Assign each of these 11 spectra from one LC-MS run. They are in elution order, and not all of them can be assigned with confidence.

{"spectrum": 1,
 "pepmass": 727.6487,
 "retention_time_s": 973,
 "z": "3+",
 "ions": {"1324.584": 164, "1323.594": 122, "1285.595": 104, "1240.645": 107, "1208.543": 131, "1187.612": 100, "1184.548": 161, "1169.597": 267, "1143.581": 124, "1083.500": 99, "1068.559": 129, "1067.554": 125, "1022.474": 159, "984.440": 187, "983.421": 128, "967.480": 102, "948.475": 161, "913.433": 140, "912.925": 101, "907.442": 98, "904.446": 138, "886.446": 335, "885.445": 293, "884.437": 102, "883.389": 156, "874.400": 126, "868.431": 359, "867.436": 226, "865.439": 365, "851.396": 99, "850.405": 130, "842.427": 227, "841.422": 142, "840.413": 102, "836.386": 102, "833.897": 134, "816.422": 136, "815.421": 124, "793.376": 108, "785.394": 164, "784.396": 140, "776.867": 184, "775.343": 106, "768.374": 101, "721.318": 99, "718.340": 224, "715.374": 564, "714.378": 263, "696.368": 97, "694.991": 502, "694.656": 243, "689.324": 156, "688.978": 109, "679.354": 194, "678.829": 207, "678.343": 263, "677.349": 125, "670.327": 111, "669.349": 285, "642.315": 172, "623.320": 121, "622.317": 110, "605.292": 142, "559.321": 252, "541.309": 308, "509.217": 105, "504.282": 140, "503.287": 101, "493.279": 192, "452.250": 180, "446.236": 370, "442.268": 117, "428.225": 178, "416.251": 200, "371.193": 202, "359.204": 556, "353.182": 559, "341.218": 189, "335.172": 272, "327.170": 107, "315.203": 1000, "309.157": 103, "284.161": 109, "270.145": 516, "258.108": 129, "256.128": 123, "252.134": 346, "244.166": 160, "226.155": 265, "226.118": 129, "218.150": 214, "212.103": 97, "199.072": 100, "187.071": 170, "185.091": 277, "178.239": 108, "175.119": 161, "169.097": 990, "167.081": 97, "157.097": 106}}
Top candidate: AGESANTKDS[+79.9663]VDDNHLSPSR isolated at M+1
Match probability: 0.65
Next best: AGESANTKDSVDDNHLS[+79.9663]PSR isolated at M+1 [0.35]
The doubt is over which residue is modified.
Protein: Potassium voltage-gated channel subfamily B member 2 (Kcnb2, A6H8H5)
Taxon: Mus musculus
Interpreted peaks for the leading candidate: 175.119 y1; 258.108 b3; 359.204 y3; 428.225 y4-H2O; 446.236 y4; 541.309 y5-H2O; 559.321 y5; 679.354 y6-NH3; 694.656 precursor-H3PO4+++; 694.991 precursor-H3PO4+++ M+1; 696.368 y6; 721.318 precursor-H2O+++; 775.343 y13++; 776.867 y14-H3PO4++; 833.897 y15-H3PO4++; 874.400 b9; 907.442 y8-H2O; 912.925 y17-H3PO4++; 913.433 y17-H3PO4++ M+1; 1022.474 y9-H2O; 1323.594 y12-H3PO4

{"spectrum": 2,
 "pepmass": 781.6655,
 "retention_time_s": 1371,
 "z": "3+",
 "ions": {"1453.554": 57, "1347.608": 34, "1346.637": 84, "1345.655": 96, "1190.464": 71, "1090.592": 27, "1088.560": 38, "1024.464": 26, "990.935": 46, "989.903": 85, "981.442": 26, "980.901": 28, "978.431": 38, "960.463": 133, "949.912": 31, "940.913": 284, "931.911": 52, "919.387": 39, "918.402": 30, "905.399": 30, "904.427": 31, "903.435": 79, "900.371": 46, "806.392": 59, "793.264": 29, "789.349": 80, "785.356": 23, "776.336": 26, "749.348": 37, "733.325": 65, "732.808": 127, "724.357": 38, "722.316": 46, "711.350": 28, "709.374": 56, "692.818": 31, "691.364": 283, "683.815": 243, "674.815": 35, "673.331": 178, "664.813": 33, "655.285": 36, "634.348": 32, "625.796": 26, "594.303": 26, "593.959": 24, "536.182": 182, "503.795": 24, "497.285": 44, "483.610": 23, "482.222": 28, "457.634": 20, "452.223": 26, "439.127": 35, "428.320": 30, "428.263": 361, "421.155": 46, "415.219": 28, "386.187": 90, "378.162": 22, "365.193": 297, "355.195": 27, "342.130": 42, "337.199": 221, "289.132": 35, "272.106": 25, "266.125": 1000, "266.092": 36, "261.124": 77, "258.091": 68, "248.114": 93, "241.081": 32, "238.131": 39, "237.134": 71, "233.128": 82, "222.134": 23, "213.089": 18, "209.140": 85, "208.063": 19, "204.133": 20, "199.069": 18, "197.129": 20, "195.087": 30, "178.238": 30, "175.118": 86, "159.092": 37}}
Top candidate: AGHVPYC[+57.0215]DPC[+57.0215]KGPN[+0.9840]GHS[+79.9663]PGVR
Match probability: 0.90
Monoisotopic mass: 2341.9722 Da
Precursor mass error: +1.1 ppm
Matched intensity: 71%
Bond coverage: 7 of 20
Interpreted peaks: 175.118 y1; 195.087 int GH; 197.129 int VP; 209.140 int HV-CO; 213.089 int DP; 233.128 int PY-CO; 237.134 int HV; 238.131 a3; 248.114 b3-H2O; 258.091 int PC[+57.0215]; 261.124 int PY; 266.125 b3; 289.132 y5-H2O++; 337.199 a4; 365.193 b4; 386.187 int PC[+57.0215]K; 421.155 int PYC[+57.0215]; 428.263 y4; 439.127 int YC[+57.0215]D; 452.223 y9-H3PO4++; 497.285 y5-H3PO4; 536.182 int PYC[+57.0215]D; 634.348 y6-H3PO4; 655.285 int PC[+57.0215]KGPN[+0.9840]; 673.331 y13-H3PO4++; 691.364 y7-H3PO4; 722.316 y13++; 785.356 b7; 789.349 y7; 793.264 int PYC[+57.0215]DPC[+57.0215]; 806.392 y8-H3PO4; 900.371 b8; 903.435 y9-H3PO4; 940.913 y17-H3PO4++; 960.463 y10-H3PO4; 980.901 y17-H2O++; 989.903 y17++; 1088.560 y11-H3PO4; 1345.655 y13-H3PO4

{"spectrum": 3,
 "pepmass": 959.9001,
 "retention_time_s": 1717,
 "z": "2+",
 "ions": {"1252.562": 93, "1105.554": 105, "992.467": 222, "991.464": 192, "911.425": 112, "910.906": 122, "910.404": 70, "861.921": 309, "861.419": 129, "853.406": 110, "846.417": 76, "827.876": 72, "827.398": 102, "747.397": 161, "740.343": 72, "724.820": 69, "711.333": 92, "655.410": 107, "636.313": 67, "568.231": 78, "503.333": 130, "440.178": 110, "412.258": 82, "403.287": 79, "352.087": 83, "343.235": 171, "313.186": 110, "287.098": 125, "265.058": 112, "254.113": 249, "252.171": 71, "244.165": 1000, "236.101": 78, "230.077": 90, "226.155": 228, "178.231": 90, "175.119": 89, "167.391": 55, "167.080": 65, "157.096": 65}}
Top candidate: S[+79.9663]PSADQSLDDS[+79.9663]PSKVPK isolated at M+1
Match probability: 0.75
Next best: S[+79.9663]PSADQS[+79.9663]LDDSPSKVPK isolated at M+1 [0.15]
The doubt is over which residue is modified.
Protein: Potassium voltage-gated channel subfamily KQT member 2 (Kcnq2, Q9Z351)
Taxon: Mus musculus
Interpreted peaks for the leading candidate: 167.080 b2-H3PO4; 226.155 y2-H2O; 244.165 y2; 254.113 b3-H3PO4; 265.058 b2; 313.186 int PSK; 343.235 y3; 352.087 b3; 440.178 b5-H3PO4; 568.231 b6-H3PO4; 655.410 y6; 910.404 precursor-H3PO4++; 910.906 precursor-H3PO4++ M+1; 1252.562 y11

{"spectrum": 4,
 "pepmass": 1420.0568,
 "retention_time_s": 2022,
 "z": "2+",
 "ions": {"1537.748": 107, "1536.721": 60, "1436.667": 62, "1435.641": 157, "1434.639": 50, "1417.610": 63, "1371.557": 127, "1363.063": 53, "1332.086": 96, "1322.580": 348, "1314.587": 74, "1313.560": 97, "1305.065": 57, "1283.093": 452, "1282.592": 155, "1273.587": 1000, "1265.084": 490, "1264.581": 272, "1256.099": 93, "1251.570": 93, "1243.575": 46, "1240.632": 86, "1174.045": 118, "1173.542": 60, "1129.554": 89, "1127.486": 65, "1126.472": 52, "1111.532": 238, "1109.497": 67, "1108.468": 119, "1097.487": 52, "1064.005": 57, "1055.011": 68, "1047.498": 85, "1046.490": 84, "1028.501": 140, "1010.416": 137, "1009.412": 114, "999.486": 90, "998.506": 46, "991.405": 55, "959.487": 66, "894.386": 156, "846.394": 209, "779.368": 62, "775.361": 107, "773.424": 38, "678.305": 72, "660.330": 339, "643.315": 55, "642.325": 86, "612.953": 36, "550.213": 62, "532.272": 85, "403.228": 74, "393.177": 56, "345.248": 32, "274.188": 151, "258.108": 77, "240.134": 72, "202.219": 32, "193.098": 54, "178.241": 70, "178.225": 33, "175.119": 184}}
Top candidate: AEGYEKTDDVS[+79.9663]EKT[+79.9663]S[+79.9663]LADQEEVR
Match probability: 0.85
Monoisotopic mass: 2838.0923 Da
Precursor mass error: +2.4 ppm
Matched intensity: 31%
Bond coverage: 16 of 22
Protein: Phospholipid-transporting ATPase IA (Atp8a1, P70704)
Taxon: Mus musculus
Interpreted peaks: 175.119 y1; 258.108 b3; 274.188 y2; 403.228 y3; 532.272 y4; 550.213 b5; 642.325 y5-H2O; 643.315 y5-NH3; 660.330 y5; 678.305 b6; 775.361 y6; 779.368 b7; 846.394 y7; 894.386 b8; 959.487 y8; 991.405 b9-H2O; 1009.412 b9; 1010.416 b9 M+1; 1028.501 y9-H3PO4; 1108.468 b10; 1126.472 y9; 1434.639 b13-H3PO4

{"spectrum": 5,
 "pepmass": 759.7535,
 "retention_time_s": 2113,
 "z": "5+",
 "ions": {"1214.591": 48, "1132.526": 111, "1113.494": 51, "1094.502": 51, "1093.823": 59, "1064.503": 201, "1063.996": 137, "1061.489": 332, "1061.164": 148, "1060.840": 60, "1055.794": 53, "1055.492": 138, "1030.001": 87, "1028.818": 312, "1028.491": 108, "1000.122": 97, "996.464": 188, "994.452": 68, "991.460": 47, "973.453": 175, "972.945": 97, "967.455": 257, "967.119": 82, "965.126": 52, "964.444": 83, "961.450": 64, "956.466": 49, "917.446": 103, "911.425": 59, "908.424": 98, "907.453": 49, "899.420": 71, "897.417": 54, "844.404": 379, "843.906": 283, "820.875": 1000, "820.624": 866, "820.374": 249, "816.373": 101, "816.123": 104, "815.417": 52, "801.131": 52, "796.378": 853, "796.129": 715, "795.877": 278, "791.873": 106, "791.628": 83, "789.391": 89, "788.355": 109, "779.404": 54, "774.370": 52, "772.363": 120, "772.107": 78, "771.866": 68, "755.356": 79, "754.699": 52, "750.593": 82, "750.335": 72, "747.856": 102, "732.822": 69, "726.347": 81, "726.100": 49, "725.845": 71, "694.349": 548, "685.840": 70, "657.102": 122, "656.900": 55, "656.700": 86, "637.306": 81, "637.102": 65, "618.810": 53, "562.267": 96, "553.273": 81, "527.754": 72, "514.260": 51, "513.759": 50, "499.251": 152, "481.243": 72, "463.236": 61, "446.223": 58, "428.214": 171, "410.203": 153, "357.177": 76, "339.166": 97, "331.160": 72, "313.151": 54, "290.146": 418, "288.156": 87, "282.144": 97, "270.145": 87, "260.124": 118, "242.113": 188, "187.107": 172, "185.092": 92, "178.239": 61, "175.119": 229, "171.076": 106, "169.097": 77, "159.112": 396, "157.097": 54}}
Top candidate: SVTSAAPPSPATTHQHSLEEPS[+79.9663]N[+0.9840]GIRESAPSGKDDR
Match probability: 0.85
Monoisotopic mass: 3793.7181 Da
Precursor mass error: +3.4 ppm
Matched intensity: 37%
Bond coverage: 11 of 35
Protein: A-kinase anchor protein 5 (Akap5, D3YVF0)
Taxon: Mus musculus
Interpreted peaks: 159.112 a2; 169.097 b2-H2O; 175.119 y1; 187.107 b2; 242.113 int PSG; 260.124 int TSA; 270.145 b3-H2O; 282.144 int PPS; 288.156 b3; 290.146 y2; 313.151 int APSG; 331.160 int TSAA; 339.166 y6++; 357.177 b4-H2O; 428.214 b5-H2O; 446.223 b5; 463.236 y13+++; 499.251 b6-H2O; 553.273 b17+++; 685.840 y13-NH3++; 694.349 y13++; 774.370 y7; 820.875 b17-NH3++; 899.420 y17-H3PO4++; 1061.164 y29+++; 1061.489 y10; 1063.996 y20-H3PO4++; 1064.503 y20-H3PO4++ M+1; 1132.526 y21-H3PO4++

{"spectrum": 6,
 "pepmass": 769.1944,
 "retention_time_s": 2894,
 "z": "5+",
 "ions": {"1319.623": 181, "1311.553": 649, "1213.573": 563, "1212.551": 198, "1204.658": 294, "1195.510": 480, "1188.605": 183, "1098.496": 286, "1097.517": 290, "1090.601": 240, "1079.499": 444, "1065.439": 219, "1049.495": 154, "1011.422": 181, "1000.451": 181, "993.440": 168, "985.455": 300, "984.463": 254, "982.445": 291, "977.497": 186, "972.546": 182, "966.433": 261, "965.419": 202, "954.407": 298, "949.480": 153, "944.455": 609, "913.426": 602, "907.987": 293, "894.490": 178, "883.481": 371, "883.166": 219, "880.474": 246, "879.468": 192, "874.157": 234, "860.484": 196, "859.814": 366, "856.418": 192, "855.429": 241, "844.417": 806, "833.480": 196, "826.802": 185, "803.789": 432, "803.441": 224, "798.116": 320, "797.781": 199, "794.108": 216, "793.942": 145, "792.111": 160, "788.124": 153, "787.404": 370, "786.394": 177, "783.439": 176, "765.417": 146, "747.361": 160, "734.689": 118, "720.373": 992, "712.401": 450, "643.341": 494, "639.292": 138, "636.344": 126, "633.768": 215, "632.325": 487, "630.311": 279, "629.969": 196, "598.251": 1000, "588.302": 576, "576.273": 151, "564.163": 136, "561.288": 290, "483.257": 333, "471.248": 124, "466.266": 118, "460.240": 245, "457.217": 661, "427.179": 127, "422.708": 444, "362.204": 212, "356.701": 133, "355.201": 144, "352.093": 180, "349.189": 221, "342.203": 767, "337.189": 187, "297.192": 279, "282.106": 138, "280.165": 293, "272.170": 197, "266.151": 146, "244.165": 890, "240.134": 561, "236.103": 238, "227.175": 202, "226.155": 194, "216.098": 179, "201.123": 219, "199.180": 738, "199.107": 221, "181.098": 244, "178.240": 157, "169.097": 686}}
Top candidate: KTPAKADPVLLNNHSN[+0.9840]LKPAPTVPAAPSS[+79.9663]PDATSEPK
Match probability: 0.35
Next best: KTPAKADPVLLN[+0.9840]NHSNLKPAPTVPAAPSS[+79.9663]PDATSEPK [0.25]; KTPAKADPVLLNN[+0.9840]HSNLKPAPTVPAAPSS[+79.9663]PDATSEPK [0.15]; KTPAKADPVLLNNHSNLKPAPTVPAAPSS[+79.9663]PDATSEPK isolated at M+1 [0.10]
The 1 Da shift has two readings: isotope or deamidation.
Protein: Cell cycle exit and neuronal differentiation protein 1 (Cend1, Q9JKC6)
Taxon: Mus musculus
Interpreted peaks for the leading candidate: 226.155 y2-H2O; 240.134 int PAA; 244.165 y2; 266.151 int PAP; 297.192 int PAK; 337.189 int PAAP; 352.093 int PSS[+79.9663]; 355.201 y3-H2O; 356.701 b7++; 422.708 y8++; 457.217 y9-H3PO4++; 460.240 y4; 466.266 int PAPTV; 483.257 int PAKAD; 561.288 y5; 598.251 y11++; 632.325 y6; 633.768 y12++; 712.401 b7; 747.361 y7; 793.942 b15++; 803.441 b23+++; 844.417 y8; 883.166 b26+++; 907.987 b17++; 913.426 y9-H3PO4; 1000.451 y10-H3PO4; 1011.422 y9; 1097.517 y11-H3PO4; 1195.510 y11; 1204.658 b23++

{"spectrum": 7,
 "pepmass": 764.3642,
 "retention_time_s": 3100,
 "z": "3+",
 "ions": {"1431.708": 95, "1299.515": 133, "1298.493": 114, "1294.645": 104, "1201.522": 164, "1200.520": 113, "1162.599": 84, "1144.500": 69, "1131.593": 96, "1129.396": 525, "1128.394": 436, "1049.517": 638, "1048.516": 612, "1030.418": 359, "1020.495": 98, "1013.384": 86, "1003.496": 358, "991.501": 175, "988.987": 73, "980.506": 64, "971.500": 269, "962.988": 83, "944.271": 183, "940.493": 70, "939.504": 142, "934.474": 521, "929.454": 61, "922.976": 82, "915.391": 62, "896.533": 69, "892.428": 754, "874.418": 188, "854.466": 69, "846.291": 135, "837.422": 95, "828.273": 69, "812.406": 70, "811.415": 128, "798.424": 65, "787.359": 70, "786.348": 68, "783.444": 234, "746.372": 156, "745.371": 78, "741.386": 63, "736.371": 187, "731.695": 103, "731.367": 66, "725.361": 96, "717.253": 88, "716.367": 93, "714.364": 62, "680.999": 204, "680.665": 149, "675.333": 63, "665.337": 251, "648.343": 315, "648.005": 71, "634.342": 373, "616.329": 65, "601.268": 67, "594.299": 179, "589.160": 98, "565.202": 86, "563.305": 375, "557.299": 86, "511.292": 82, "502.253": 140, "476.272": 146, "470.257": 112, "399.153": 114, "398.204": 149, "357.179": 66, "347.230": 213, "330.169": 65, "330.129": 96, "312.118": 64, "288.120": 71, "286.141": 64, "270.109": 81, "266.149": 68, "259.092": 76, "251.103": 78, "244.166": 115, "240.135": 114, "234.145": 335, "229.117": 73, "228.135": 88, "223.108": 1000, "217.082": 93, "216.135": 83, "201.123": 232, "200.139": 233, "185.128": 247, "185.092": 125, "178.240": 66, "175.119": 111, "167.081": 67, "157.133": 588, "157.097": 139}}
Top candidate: SYPSVNIHYKS[+79.9663]PTAAGFSQR isolated at M+1
Match probability: 0.98
Monoisotopic mass: 2289.0579 Da
Matched intensity: 28%
Bond coverage: 7 of 19
Protein: C-Jun-amino-terminal kinase-interacting protein 3 (Mapk8ip3, Q9ESN9)
Taxon: Mus musculus
Interpreted peaks: 175.119 y1; 223.108 a2; 251.103 b2; 398.204 int PSVN; 502.253 y10-H3PO4++; 594.299 y5; 648.343 int PSVNIH; 665.337 y6; 680.665 y18+++; 680.999 y18+++ M+1; 716.367 y13-H3PO4++; 731.367 precursor-H3PO4+++; 736.371 y7; 837.422 y8; 922.976 y17-H3PO4++; 934.474 y9; 971.500 y18-H3PO4++; 1003.496 y10-H3PO4; 1020.495 y18++; 1131.593 y11-H3PO4; 1294.645 y12-H3PO4; 1431.708 y13-H3PO4

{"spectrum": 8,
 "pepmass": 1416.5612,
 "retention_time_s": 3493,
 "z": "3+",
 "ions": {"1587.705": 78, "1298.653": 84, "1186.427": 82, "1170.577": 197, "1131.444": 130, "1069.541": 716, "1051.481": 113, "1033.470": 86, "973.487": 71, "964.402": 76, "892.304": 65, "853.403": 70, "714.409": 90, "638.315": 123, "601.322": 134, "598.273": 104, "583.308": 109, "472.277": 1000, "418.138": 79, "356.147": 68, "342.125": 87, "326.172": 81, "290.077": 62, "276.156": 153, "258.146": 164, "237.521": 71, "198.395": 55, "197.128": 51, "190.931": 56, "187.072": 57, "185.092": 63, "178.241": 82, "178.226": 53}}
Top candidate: unidentified

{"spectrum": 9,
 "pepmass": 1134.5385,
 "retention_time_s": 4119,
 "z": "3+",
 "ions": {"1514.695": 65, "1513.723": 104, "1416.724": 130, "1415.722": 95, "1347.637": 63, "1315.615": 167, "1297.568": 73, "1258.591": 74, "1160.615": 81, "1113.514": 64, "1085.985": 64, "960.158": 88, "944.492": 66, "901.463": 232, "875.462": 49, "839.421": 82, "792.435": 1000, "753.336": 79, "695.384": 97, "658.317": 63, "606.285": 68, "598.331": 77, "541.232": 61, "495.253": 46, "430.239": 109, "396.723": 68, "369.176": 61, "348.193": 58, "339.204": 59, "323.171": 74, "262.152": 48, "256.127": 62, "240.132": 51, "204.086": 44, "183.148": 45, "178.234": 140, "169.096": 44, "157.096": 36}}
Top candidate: KGTTPSDLTPDDSPLQSFPASPTST[+79.9663]PPPAPASR isolated at M+1
Match probability: 0.60
Next best: KGTTPSDLTPDDSPLQSFPASPTS[+79.9663]TPPPAPASR isolated at M+1 [0.15]; KGTTPSDLTPDDSPLQSFPASPT[+79.9663]STPPPAPASR isolated at M+1 [0.10]
The doubt is over which residue is modified.
Protein: Junctophilin-3 (Jph3, Q9ET77)
Taxon: Mus musculus
Interpreted peaks for the leading candidate: 169.096 b2-NH3; 256.127 int PAS; 262.152 y2; 339.204 int PLQ; 348.193 y7++; 396.723 y8++; 430.239 y4; 598.331 y6; 606.285 b12-NH3++; 658.317 b13++; 695.384 y7; 792.435 y8; 875.462 y9-H3PO4; 901.463 b9; 1160.615 y12-H3PO4; 1258.591 y12; 1297.568 b13-H2O; 1315.615 b13; 1415.722 y15-H3PO4; 1416.724 y15-H3PO4 M+1; 1513.723 y15

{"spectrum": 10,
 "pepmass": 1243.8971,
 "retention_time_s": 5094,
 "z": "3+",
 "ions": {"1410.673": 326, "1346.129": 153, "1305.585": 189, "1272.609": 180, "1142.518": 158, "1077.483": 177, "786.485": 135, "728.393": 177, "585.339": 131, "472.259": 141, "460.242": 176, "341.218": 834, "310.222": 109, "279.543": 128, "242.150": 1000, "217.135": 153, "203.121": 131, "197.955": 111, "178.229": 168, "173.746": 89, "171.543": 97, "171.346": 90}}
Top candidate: LQVMIQPS[+79.9663]EDIVRPEN[+0.9840]GPEQPQAGS[+79.9663]SASKEAYI
Match probability: 0.30
Interpreted peaks: 242.150 b2; 341.218 b3; 472.259 b4; 585.339 b5

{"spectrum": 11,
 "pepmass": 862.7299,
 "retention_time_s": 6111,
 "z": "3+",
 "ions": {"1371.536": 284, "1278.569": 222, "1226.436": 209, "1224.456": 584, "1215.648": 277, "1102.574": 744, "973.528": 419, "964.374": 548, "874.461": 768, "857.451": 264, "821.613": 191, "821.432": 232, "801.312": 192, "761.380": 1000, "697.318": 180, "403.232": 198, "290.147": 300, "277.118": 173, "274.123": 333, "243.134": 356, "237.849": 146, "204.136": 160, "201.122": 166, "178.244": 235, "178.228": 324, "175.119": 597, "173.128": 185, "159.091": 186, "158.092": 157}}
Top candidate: NRN[+0.9840]GDENYMEFLEVLTEQLDR
Match probability: 0.70
Next best: NRNGDEN[+0.9840]YMEFLEVLTEQLDR [0.15]; N[+0.9840]RNGDENYMEFLEVLTEQLDR [0.10]
The doubt is over which residue is modified.
Protein: Solute carrier family 12 member 5 (Slc12a5, Q91V14)
Taxon: Mus musculus
Interpreted peaks for the leading candidate: 158.092 y1-NH3; 175.119 y1; 243.134 int LE; 277.118 int EF; 290.147 y2; 403.232 y3; 761.380 y6; 801.312 b7; 874.461 y7; 964.374 b8; 973.528 y8; 1102.574 y9; 1215.648 y10; 1224.456 b10; 1371.536 b11

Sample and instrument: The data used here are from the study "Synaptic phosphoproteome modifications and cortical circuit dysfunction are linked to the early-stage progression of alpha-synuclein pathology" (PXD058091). Origin (species): Mus musculus. Mice were injected in the cortex or striatum with mouse alpha-synuclein preformed fibrils (PFFs) or monomeric alpha-synuclein as control to model early synucleinopathy. Phosphoproteomics of sensorimotor cortex homogenates 3 months post-injection compares PFF- versus monomer-injected animals for each injection site. Experimental condition: strain: C57; material: sensorimotor cortex homogenate; treatment: alpha-synuclein preformed fibrils; time: 3 months post-injection; extract: phosphopeptide enrichment (PolyMAC). Proteolysis was carried out with trypsin. Instrument: Orbitrap Fusion Lumos; fragmentation: HCD.